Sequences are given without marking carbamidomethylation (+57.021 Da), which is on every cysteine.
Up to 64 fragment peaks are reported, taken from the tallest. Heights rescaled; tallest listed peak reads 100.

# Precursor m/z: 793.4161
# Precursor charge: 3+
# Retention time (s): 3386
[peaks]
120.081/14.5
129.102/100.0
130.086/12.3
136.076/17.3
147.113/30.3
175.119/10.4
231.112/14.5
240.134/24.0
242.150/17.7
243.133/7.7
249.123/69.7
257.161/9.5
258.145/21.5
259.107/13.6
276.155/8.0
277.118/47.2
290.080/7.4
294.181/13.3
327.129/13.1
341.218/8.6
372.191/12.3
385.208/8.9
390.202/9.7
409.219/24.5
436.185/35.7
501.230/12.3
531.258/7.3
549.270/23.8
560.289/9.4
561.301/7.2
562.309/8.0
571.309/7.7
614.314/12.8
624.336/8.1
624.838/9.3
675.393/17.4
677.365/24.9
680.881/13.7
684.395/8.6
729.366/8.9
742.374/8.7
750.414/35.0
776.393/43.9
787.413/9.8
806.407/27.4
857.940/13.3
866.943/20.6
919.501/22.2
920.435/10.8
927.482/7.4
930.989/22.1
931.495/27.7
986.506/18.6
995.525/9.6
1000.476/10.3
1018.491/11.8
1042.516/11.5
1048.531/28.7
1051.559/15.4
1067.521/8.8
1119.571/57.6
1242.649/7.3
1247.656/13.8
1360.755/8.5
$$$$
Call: EFLQKEQDLKAEIEKLCEK, 99%
Mods: only the fixed ones
Molecular formula: C104H172N26O35S
Calculated monoisotopic mass: 2377.2199 Da
Error: +2.8 ppm
Intensity explained: 69%
Observed mass: 2377.226 Da
Fragment assignments: imm F = 120.081; y(1)-H2O = 129.102; y(1)-NH3 = 130.086; y(1) = 147.113; internal LQ = 242.150; internal EI = 243.133; a(2) = 249.123; internal QK = 257.161; y(2)-H2O = 258.145; b(2)-H2O = 259.107; y(2) = 276.155; b(2) = 277.118; internal CE = 290.080; b(3)-H2O = 372.191; b(3) = 390.202; y(3) = 436.185; b(4)-NH3 = 501.230; y(4)-H2O = 531.258; y(4) = 549.270; y(9)^2 = 560.289; y(10)^2 = 624.336; y(10)^2 iso1 = 624.838; y(5) = 677.365; y(11)^2 = 680.881; precursor-H2O^3 = 787.413; y(6) = 806.407; y(14)-H2O^2 = 857.940; y(14)^2 = 866.943; y(15)^2 = 930.989; y(15)^2 iso1 = 931.495; y(16)-NH3^2 = 986.506; b(8)-H2O = 1000.476; b(8) = 1018.491; y(8) = 1048.531; y(17)^2 = 1051.559; y(9) = 1119.571; y(10) = 1247.656; y(11) = 1360.755

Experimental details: The material is from Homo sapiens. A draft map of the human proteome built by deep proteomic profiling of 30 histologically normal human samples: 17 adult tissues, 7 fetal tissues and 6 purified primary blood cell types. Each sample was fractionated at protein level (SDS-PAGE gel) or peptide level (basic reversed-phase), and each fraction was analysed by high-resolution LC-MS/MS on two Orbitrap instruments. Experimental condition: clinical group: histologically normal; time: fetal; material: ovary; extract: basic reversed-phase peptide fractionation; method: basic reversed-phase fractionation, LTQ Orbitrap Elite; fraction: 09. Proteins were subjected to digestion with trypsin. Acquired with HCD fragmentation.